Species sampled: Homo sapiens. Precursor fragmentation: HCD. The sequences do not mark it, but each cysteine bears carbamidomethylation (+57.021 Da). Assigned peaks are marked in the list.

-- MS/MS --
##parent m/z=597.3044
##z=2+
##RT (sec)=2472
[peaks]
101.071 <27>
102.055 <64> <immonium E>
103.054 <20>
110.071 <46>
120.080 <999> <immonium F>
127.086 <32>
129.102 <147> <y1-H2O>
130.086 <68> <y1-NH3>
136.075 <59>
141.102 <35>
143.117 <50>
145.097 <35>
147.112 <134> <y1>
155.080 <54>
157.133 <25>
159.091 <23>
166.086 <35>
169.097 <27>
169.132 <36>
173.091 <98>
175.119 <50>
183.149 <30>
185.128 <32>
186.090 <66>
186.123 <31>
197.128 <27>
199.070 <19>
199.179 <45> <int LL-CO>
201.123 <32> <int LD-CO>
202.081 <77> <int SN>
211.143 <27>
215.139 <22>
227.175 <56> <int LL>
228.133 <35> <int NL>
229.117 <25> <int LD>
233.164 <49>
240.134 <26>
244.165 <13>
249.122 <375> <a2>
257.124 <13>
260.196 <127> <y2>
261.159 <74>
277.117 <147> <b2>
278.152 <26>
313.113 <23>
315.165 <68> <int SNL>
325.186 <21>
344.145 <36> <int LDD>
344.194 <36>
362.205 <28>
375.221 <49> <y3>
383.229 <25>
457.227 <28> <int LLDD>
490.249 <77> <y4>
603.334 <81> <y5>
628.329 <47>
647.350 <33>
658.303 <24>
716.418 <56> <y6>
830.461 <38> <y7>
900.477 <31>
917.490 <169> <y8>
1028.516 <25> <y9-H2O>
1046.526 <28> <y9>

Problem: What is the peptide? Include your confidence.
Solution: FESNLLDDLK
Reliability: 99%